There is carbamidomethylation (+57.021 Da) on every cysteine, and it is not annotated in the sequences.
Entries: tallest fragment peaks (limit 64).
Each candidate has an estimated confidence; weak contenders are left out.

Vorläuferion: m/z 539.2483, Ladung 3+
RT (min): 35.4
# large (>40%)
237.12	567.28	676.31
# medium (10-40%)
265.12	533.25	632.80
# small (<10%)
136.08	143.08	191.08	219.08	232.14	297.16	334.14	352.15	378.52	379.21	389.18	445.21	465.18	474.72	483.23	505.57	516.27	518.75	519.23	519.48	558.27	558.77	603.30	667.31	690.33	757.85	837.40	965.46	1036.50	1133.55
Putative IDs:
1) TYSMPAQFSSHFGR (prob. 99%)
Molecular formula: C72H102N20O21S
Precursor mass error: -1.1 ppm
Bonds covered: 12 of 13
Neutral mass: 1614.723 Da
Labelled peaks: Y immonium = 136.08, int. SM-CO = 191.08, int. SM = 219.08, y2 = 232.14, a2 = 237.12, b2 = 265.12, int. PAQ = 297.16, b3-H2O = 334.14, b3 = 352.15, y3 = 379.21, b4-H2O = 465.18, y8-NH3 2+ = 474.72, y8 2+ = 483.23, y13 3+ = 505.57, y4 = 516.27, y9 2+ = 518.75, prec-H2O 3+ = 533.25, y10-H2O 2+ = 558.27, y10-NH3 2+ = 558.77, y10 2+ = 567.28, y5 = 603.30, y11 2+ = 632.80, y12-H2O 2+ = 667.31, y12 2+ = 676.31, y6 = 690.33, y13 2+ = 757.85, y7 = 837.40, y8 = 965.46, y9 = 1036.50, y10 = 1133.55

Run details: The sample: run type: standard. The technique used to fragment the peptides was HCD. The sample consists of synthetic peptides.